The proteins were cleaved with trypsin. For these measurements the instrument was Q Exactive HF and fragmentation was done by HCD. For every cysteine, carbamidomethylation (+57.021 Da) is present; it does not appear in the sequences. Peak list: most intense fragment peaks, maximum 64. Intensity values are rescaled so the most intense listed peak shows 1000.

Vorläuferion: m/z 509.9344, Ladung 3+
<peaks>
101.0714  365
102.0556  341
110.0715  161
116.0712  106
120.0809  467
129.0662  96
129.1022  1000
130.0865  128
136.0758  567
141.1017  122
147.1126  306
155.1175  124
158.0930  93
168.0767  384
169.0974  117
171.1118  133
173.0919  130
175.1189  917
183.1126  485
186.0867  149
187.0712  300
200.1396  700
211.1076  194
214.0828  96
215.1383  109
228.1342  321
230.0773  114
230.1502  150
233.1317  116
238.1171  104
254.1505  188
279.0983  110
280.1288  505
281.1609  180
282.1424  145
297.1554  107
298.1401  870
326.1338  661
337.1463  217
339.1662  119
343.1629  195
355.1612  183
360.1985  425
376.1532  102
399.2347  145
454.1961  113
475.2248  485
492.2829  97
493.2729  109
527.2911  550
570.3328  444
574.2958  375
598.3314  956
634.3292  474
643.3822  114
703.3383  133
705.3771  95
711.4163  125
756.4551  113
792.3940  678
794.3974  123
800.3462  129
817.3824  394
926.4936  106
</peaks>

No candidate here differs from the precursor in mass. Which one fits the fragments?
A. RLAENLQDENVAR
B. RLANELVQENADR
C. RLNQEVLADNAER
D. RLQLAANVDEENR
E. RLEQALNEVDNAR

The answer is E. Matched b and y ions: 2 for A, 4 for B, 1 for C, 1 for D and 11 for E.

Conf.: 99%
Fragment matches:
- imm Q, 101.0714
- imm E, 102.0556
- y(1)-NH3, 158.0930
- y(1), 175.1189
- y(4)++, 238.1171
- y(6)-H2O++, 343.1629
- y(3), 360.1985
- b(3), 399.2347
- y(4), 475.2248
- b(4), 527.2911
- a(5), 570.3328
- y(5), 574.2958
- b(5), 598.3314
- y(6), 703.3383
- b(6), 711.4163
- y(7)-NH3, 800.3462
- y(7), 817.3824